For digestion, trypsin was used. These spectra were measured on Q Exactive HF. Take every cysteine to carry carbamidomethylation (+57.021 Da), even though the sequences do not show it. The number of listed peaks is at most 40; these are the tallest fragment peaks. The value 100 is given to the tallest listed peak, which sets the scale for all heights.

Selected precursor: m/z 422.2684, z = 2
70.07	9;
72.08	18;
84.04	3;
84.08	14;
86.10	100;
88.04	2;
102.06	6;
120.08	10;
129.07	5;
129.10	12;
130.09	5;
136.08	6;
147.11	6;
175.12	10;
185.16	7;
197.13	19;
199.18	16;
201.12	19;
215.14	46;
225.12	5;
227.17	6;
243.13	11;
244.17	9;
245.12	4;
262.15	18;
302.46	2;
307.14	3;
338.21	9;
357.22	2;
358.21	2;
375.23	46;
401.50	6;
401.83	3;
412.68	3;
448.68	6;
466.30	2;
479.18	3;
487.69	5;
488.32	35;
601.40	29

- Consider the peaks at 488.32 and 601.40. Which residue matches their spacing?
  The interval measures 113.08 and matches leucine or isoleucine (L/I), residue mass 113.08.

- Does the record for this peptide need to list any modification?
  Nope.

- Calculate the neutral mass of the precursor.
  The m/z less the proton mass (1.00728), all multiplied by 2, is 842.522 Da.

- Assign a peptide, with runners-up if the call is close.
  {"EILLLSR": "confident, 99%"}

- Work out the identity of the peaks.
  y1 175.12, y2 262.15, y3 375.23, y4 488.32, y5 601.40, b2 243.13, y2-NH3 245.12, y3-H2O 357.22, y3-NH3 358.21, b2-H2O 225.12, b3-H2O 338.21, a1 102.06, a2 215.14, int. IL-CO 199.18, int. LS 201.12, int. IL 227.17, imm E-H2O 84.04, imm L/I 86.10

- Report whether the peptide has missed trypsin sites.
  Missed cleavages: none.